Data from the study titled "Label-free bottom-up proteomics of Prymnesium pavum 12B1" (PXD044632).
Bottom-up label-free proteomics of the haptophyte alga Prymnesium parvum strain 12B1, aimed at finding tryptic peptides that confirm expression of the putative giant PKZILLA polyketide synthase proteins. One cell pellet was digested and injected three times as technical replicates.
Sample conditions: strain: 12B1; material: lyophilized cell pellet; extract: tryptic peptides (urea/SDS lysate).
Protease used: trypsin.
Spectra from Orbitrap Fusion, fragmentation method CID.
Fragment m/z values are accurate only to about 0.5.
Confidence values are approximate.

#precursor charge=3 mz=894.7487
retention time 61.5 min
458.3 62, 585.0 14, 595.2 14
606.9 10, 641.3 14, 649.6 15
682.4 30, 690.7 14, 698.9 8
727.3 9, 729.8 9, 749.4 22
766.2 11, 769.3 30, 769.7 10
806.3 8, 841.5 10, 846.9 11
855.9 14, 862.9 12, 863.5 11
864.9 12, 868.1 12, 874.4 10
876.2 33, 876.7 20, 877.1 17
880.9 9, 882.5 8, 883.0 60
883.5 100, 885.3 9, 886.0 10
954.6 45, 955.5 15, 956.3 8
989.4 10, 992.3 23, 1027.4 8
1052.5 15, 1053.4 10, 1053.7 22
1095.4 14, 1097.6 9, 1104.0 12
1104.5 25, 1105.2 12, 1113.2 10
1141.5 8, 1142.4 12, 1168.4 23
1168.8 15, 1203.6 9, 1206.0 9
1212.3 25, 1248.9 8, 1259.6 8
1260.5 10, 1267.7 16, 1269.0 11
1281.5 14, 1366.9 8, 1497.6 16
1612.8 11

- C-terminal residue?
  Residue: lysine (K).

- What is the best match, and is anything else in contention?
  QGSSETDHMANASVVDVANSSHPTLK (prob. 99%)

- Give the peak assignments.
  y8 883.5
y4 458.3
y9 954.6
y6 682.4
y7 769.3
b24 2+ or b12-NH3 1212.3
y11 1168.4
y10 1053.7
y12 1267.7
y9 M+1 955.5
y17 2+ or b17-H2O 2+ 855.9
y5 595.2
y11 2+ 585.0
b17 2+ 864.9
y19 2+ 989.4
b22 2+ 1113.2
y14 2+ 727.3
y21 2+ 1097.6
y23 2+ 1206.0
y13 1366.9
b11-NH3 1141.5
b10-NH3 1027.4

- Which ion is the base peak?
  The ion y8 gives the peak at m/z 883.5; it corresponds to the last 8 residues (NSSHPTLK), charge 1+.